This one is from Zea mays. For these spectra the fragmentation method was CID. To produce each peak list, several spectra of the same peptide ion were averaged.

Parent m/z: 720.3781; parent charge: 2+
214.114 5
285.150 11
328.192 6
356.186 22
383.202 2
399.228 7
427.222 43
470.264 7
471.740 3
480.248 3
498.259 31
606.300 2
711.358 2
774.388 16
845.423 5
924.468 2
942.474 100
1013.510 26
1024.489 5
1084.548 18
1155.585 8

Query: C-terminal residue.
Lysine, K.

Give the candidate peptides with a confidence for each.
AAAAAAAPAPAADTTAK
Probability correct: 0.99
Close rivals: none close

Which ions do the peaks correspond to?
214.114 (b3) | 285.150 (b4) | 328.192 (a5) | 356.186 (b5) | 399.228 (a6) | 427.222 (b6) | 470.264 (a7) | 471.740 (y10^2+) | 480.248 (b7-18) | 498.259 (b7) | 606.300 (y6) | 711.358 (prec-18^2+) | 774.388 (y8) | 845.423 (y9) | 924.468 (y10-18) | 942.474 (y10) | 1013.510 (y11) | 1084.548 (y12) | 1155.585 (y13)

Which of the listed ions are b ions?
b3, b4, b5, b6 and b7.

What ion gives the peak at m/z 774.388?
m/z 774.388 is assigned as y8, that is, the last 8 residues (PAADTTAK), charge 1+.

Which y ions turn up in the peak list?
y6, y8, y9, y10, y11, y12 and y13.